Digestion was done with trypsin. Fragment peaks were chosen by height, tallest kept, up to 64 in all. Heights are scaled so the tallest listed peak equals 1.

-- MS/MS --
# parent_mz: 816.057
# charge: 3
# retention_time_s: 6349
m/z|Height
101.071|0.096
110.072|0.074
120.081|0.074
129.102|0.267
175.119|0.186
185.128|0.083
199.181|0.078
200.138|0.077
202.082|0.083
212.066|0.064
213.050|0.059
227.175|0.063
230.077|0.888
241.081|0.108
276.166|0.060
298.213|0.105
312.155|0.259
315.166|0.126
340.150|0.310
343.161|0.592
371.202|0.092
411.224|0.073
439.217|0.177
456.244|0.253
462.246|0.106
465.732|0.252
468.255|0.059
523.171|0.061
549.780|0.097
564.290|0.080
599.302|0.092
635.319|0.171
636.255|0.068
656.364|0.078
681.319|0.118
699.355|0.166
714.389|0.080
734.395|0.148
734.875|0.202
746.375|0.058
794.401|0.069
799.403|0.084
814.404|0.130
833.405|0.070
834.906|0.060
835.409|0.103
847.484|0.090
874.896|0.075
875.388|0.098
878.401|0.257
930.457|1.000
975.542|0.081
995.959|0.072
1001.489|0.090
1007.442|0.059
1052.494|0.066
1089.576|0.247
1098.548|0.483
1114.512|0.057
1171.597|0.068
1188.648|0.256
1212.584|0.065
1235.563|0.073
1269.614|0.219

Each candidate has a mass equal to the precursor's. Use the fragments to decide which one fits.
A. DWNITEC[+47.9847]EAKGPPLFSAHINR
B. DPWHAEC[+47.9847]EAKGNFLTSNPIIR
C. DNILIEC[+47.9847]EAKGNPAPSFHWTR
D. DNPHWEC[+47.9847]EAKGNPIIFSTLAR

C
The b and y ion matches total 2 for A, 1 for B, 22 for C and 2 for D.

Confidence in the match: very likely, 90%
Ions assigned:
* 110.07 = immonium H
* 120.08 = immonium F
* 175.12 = y1
* 199.18 = internal IL-CO
* 200.14 = internal AK
* 202.08 = a2
* 212.07 = b2-H2O
* 213.05 = b2-NH3
* 227.18 = internal IL
* 230.08 = b2
* 276.17 = y2
* 315.17 = a3
* 343.16 = b3
* 371.20 = internal AKGN
* 439.22 = b4-NH3
* 456.24 = b4
* 462.25 = y3
* 465.73 = y7++
* 523.17 = internal IEC[+47.9847]E
* 549.78 = y9++
* 599.30 = y4
* 699.36 = y12++
* 734.88 = y13++
* 746.38 = y5
* 799.40 = y14++
* 833.41 = y6
* 874.90 = y15++
* 930.46 = y7
* 995.96 = y17++
* 1001.49 = y8
* 1052.49 = y18++
* 1098.55 = y9
* 1212.58 = y10
* 1269.61 = y11